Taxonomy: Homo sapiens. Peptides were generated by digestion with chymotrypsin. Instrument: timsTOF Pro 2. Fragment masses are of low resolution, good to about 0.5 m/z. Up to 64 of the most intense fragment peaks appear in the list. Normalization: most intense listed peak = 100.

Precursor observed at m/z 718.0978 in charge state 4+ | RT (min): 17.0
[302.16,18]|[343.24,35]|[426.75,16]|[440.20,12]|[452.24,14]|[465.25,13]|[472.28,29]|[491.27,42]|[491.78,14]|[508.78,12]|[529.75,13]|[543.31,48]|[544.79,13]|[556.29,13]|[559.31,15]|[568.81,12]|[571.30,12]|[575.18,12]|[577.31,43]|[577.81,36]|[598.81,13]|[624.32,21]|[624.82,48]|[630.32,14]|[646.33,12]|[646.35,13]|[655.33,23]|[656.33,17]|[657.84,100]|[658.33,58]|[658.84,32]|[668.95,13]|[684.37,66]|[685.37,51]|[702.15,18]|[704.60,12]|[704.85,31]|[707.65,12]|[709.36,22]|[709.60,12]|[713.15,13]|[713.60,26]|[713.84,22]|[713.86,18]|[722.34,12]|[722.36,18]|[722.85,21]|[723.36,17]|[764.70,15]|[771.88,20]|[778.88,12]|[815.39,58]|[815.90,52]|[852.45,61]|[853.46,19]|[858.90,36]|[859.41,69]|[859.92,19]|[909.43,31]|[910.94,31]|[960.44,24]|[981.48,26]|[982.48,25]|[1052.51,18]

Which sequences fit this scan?
1. KPSEELPAEATSSVEPEKDSGSAAEAPR 99%

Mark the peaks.
343.24 = y3, 472.28 = y4, 543.31 = y5, 960.44 = y10, 544.79 = y11^2+, 657.84 = y13^2+, 722.36 = y14^2+, 771.88 = y15^2+, 815.39 = y16^2+, 858.90 = y17^2+, 909.43 = y18^2+, 571.30 = b5, 684.37 = b6, 852.45 = b8, 426.75 = b8^2+, 981.48 = b9, 491.27 = b9^2+, 1052.51 = b10, 577.31 = b11^2+, 704.85 = b20^3+ or b14-18^2+, 853.46 = b8 isotope